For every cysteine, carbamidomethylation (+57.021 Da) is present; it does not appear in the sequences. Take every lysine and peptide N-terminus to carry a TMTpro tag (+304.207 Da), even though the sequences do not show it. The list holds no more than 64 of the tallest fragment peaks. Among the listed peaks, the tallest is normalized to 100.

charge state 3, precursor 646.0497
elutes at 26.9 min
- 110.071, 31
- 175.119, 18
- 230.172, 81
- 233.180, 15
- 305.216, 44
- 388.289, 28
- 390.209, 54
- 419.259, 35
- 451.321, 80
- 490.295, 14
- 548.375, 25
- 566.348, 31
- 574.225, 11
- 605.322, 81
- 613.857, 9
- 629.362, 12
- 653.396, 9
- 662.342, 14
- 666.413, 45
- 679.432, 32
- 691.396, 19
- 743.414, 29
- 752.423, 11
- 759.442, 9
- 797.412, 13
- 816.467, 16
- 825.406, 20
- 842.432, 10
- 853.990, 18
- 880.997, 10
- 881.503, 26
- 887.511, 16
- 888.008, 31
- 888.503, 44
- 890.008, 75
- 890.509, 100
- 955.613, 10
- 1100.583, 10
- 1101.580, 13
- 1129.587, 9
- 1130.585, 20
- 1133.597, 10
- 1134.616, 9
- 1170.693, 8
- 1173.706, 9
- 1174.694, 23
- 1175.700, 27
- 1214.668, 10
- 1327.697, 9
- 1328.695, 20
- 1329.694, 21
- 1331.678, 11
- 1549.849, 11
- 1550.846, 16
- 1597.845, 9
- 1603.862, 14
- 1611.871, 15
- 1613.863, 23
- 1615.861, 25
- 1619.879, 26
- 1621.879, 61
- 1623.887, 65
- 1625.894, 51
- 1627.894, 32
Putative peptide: NADGYKLDK
Estimated confidence: 99%
Mass error: +1.3 ppm
Matched intensity: 28%
Backbone bonds with an ion: 8 of 8
Source protein: Eukaryotic translation initiation factor 3 subunit B (EIF3B, P55884)
Protein positions: 249-257
Observed mass: 1935.127 Da
Stretches of unproven order: none
Interpreted peaks: intact tag 305.216; b1 419.259; y1 451.321; b2 490.295; y2 566.348; b3 605.322; b6^2+ 629.362; int GYK 653.396; b4 662.342; y6^2+ 666.413; y3 679.432; b8^2+ 743.414; y8^2+ 759.442; a5 797.412; b5 825.406

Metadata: The sample comes from Homo sapiens. Conditions of this sample: material: cells. The peptides come from proteins digested with trypsin. For these spectra the fragmentation method was HCD.